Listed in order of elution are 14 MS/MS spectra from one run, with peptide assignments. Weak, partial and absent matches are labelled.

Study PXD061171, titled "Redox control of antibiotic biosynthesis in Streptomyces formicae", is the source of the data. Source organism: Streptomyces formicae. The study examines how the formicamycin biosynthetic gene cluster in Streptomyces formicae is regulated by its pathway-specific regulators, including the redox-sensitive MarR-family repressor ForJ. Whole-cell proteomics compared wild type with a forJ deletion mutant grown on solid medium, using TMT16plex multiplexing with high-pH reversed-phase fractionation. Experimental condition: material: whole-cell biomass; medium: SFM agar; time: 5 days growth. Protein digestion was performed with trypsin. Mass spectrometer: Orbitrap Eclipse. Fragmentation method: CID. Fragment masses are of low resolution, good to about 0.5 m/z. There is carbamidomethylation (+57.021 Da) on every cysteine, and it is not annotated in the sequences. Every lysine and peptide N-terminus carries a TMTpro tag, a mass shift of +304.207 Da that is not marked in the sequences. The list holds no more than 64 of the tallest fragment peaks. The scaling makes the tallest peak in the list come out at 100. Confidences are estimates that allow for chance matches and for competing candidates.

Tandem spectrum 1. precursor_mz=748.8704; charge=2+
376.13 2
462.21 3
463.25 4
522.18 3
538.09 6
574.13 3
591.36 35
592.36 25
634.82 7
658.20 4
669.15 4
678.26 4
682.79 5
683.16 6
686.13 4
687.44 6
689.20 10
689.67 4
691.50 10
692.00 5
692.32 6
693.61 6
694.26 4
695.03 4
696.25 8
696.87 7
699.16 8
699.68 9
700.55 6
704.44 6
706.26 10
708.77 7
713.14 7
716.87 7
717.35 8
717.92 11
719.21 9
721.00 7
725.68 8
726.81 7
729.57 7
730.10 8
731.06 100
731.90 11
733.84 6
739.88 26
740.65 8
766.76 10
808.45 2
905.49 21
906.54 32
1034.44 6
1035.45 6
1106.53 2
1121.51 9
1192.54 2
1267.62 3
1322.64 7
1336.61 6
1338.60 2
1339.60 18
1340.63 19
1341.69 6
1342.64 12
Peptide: none found

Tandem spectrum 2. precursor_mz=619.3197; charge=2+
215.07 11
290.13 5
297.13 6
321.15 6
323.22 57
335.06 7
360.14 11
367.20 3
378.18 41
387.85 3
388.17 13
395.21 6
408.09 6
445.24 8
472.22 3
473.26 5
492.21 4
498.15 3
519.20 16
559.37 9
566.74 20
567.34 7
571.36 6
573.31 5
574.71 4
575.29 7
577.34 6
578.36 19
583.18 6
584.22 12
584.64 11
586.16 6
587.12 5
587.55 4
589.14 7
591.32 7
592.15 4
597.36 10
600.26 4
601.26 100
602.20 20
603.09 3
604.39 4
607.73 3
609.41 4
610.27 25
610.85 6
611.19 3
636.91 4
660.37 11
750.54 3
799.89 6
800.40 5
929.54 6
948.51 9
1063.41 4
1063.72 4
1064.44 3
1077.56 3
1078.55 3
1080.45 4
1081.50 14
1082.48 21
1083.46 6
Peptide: ASDALGEDR (low)
Explained peaks: {"y2 +DR": 290.13, "y6": 660.37, "y7++ +D": 388.17, "b3 +ASD": 578.36, "b7": 948.51, "b8 +D": 1063.41, "y5-H2O": 571.36, "b2-H2O": 445.24, "precursor-H2O++": 610.27}

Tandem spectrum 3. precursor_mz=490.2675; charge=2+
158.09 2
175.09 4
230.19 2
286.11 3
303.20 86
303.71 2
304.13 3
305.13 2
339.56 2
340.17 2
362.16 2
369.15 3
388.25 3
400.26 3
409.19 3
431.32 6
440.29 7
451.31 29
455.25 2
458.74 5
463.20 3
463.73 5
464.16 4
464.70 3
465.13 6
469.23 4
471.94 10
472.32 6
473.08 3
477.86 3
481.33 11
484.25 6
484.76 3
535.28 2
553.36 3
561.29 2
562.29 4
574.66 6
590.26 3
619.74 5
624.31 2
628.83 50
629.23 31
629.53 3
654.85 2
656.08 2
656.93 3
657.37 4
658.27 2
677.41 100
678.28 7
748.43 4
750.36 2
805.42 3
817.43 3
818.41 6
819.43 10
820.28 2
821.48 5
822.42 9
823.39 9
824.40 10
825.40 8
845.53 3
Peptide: no reliable match

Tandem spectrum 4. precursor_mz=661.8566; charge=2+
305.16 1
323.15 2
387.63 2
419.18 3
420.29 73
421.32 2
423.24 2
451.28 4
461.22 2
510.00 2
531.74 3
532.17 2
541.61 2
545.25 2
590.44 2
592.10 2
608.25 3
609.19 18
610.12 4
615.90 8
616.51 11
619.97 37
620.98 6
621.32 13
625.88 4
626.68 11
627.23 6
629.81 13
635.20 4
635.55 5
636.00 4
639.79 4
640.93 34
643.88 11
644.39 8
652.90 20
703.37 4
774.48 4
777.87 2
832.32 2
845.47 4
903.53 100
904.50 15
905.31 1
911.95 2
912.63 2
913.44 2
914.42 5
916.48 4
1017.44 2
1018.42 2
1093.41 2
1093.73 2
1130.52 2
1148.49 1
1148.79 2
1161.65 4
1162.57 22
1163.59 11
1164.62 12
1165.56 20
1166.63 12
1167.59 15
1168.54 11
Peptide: DPSVAAATMR (fairly high)
Calculated mass: 1321.6985 Da
Mass error: +0.1 ppm
Bond coverage: 5 of 9
Explained peaks: {"y6": 619.97, "y9 +PSV": 903.53, "b1 +D": 420.29, "b4 +PSV": 703.37, "b5 +A": 774.48, "b6 +A": 845.47, "b7 +A": 916.48, "b9-H2O": 1130.52, "precursor-H2O++": 652.90, "b1 isotope": 421.32, "y6 isotope": 620.98, "y9 isotope": 904.50}

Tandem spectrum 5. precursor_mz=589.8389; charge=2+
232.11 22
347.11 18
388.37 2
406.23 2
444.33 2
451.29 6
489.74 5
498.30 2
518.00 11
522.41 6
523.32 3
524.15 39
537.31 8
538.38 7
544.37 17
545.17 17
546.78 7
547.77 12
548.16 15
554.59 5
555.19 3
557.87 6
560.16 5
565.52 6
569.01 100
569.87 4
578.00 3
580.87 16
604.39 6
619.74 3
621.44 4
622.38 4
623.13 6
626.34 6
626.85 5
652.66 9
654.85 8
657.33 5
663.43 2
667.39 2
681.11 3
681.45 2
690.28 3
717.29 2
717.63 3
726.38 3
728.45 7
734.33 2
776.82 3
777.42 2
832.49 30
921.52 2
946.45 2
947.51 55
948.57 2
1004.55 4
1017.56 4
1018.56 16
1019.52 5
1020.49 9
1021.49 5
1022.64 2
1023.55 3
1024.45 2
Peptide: TVVLDDGR (medium)
Explained peaks: {"y2 +GR": 232.11, "y3 +D": 347.11, "b1 +T": 406.23, "b3 +VV": 604.39, "b4 +L": 717.63, "b5 +D": 832.49, "b6 +D": 947.51, "b7 +G": 1004.55, "y6-NH3": 657.33, "precursor-H2O++": 580.87, "b6 isotope": 948.57}

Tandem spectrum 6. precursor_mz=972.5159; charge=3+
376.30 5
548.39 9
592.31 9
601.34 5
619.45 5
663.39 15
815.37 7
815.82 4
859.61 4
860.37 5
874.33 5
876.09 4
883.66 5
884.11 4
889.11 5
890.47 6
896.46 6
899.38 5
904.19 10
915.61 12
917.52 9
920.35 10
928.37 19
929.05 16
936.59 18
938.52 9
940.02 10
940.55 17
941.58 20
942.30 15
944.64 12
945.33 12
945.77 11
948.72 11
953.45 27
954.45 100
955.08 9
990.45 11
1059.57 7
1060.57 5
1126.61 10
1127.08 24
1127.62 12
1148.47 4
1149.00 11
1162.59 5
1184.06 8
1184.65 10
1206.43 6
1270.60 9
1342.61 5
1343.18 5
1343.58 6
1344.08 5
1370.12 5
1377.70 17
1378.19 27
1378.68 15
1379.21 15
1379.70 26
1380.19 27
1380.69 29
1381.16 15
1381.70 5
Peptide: unknown

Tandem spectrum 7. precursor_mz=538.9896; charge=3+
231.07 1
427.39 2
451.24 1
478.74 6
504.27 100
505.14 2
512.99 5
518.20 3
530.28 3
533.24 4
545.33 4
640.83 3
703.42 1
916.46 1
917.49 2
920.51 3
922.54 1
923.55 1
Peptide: unassigned

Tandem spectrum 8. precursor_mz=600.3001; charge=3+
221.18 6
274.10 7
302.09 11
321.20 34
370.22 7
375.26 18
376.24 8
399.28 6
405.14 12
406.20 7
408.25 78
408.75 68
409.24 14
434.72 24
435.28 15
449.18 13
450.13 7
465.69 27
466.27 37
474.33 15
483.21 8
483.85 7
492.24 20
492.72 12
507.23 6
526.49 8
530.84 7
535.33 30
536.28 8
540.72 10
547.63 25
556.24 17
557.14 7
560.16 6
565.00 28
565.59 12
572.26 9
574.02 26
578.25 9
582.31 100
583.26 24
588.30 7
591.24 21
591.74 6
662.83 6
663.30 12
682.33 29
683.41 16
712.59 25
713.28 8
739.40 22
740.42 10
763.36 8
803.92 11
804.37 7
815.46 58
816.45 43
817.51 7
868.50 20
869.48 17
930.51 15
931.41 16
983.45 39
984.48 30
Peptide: not identified

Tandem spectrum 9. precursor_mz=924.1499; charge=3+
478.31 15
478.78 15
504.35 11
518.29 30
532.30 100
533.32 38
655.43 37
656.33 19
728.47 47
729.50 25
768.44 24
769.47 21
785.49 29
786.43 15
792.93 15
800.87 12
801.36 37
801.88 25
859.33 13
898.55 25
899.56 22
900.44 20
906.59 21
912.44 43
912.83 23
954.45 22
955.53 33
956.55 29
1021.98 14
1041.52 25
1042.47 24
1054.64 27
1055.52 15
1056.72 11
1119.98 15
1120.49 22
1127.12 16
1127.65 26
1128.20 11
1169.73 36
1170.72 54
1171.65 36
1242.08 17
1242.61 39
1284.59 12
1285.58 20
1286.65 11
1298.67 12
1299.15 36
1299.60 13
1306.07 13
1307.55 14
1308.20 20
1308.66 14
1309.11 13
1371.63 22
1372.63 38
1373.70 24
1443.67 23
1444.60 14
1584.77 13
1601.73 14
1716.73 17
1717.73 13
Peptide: not identified

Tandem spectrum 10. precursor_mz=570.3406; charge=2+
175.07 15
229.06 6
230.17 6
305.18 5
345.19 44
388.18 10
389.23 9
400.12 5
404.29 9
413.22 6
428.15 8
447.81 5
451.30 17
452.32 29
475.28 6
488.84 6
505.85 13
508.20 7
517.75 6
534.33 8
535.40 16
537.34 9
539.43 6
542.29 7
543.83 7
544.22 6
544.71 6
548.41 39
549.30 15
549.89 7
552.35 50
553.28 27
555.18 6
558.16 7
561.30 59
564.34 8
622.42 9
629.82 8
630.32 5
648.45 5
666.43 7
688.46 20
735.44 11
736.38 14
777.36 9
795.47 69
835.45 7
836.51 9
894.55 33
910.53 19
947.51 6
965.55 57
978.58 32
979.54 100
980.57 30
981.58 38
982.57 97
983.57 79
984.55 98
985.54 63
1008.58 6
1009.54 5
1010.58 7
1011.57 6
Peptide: FLTEVAR (low)
Explained peaks: {"y1 +R": 175.07, "y3 +VA": 345.19, "y6 +LTE": 688.46, "b1 +F": 452.32, "b3 +LT": 666.43, "b4 +E": 795.47, "b5 +V": 894.55, "b6 +A": 965.55, "b3-H2O": 648.45, "b4-H2O": 777.36, "b6-H2O": 947.51, "a2": 537.34, "precursor-H2O++": 561.30}

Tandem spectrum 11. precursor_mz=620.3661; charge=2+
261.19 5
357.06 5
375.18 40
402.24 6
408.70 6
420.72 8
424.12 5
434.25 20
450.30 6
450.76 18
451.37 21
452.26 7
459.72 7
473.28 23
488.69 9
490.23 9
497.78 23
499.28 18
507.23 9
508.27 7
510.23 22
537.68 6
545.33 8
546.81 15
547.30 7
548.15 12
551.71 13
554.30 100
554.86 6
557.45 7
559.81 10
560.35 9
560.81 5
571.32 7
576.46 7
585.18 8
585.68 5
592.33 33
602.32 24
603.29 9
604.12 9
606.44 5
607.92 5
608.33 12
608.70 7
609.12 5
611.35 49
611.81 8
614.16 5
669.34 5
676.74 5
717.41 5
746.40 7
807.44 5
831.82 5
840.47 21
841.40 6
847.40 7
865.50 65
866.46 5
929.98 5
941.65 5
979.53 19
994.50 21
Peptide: unidentified

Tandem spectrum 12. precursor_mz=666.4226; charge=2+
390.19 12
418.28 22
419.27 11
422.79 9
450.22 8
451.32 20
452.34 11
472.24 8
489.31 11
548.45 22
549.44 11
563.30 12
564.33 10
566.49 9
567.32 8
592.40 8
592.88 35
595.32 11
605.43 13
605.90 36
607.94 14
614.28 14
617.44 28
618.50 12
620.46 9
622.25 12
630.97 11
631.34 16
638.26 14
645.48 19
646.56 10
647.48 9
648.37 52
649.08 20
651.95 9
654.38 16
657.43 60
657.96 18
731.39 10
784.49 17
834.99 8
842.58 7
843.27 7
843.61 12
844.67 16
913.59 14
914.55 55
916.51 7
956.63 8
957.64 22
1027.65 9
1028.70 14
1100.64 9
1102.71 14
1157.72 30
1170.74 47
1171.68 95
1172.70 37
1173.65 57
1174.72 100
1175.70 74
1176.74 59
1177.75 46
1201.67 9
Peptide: no peptide assigned

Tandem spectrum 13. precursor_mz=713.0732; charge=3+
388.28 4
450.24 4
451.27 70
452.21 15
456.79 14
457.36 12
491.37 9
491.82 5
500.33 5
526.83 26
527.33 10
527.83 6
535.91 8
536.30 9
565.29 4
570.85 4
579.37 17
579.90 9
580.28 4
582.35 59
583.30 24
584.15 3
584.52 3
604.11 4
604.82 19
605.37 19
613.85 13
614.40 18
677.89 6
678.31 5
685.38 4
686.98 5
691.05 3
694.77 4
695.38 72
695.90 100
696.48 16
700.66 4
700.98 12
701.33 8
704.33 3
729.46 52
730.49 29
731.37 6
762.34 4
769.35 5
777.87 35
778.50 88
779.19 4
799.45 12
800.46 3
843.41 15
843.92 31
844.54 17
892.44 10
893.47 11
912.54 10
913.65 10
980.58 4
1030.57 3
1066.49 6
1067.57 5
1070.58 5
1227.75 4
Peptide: unknown

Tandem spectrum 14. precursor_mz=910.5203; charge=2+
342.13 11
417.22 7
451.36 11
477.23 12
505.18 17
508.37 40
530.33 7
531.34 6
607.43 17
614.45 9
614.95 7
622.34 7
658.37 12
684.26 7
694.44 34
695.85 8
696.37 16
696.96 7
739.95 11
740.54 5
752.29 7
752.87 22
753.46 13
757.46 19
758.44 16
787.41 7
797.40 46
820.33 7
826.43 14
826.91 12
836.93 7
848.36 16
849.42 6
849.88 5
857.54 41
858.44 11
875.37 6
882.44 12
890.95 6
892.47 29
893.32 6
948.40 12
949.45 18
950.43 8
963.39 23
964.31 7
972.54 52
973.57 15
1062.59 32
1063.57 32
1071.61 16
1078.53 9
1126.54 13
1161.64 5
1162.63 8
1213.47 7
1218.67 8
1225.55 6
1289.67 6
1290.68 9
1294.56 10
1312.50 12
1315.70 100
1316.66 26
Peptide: no reliable match